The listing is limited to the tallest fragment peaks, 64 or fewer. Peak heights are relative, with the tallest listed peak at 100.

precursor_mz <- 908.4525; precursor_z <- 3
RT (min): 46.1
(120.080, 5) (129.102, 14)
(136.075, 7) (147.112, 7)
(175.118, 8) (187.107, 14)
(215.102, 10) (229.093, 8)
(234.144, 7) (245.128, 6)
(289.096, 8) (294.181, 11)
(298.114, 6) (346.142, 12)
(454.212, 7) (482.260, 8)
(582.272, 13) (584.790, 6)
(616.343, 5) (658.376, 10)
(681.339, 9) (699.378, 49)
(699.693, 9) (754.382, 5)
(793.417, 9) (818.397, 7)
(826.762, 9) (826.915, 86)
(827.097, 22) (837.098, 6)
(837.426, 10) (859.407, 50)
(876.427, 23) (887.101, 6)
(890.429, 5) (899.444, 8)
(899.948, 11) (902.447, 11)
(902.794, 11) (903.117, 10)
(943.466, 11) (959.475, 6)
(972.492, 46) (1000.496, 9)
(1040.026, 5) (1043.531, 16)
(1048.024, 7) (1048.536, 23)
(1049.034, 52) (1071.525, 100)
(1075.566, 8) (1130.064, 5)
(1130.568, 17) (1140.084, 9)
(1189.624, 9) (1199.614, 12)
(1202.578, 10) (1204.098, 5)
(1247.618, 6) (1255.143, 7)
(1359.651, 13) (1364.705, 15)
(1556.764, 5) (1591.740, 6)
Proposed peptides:
1) LGERLQMDGAPPVC[Carbamidomethyl]QVLC[Carbamidomethyl]PANELR [high]
Modified residues: carbamidomethylation on C14 and carbamidomethylation on C18
Chemical formula: C114H191N35O36S3
Monoisotopic mass: 2722.3353 Da
Bond coverage: 10 of 23
Observed mass: 2722.336 Da
Assignments: {"175.118": "y1", "289.096": "internal-C[Carbamidomethyl]Q", "294.181": "internal-PPV", "454.212": "internal-PPVC[Carbamidomethyl]", "582.272": "internal-PPVC[Carbamidomethyl]Q", "584.790": "b11^2", "681.339": "internal-PPVC[Carbamidomethyl]QV", "699.378": "y6", "826.915": "y14^2", "859.407": "y7", "876.427": "b16^2", "902.447": "p-18^3", "943.466": "b8", "972.492": "y8", "1000.496": "b9", "1043.531": "a10", "1071.525": "b10", "1199.614": "y10", "1204.098": "y21-17^2", "1247.618": "b12-18", "1359.651": "y11", "1364.705": "b13"}

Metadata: Experimental condition: run type: standard. Acquired with HCD fragmentation. The peptides are synthetic standards.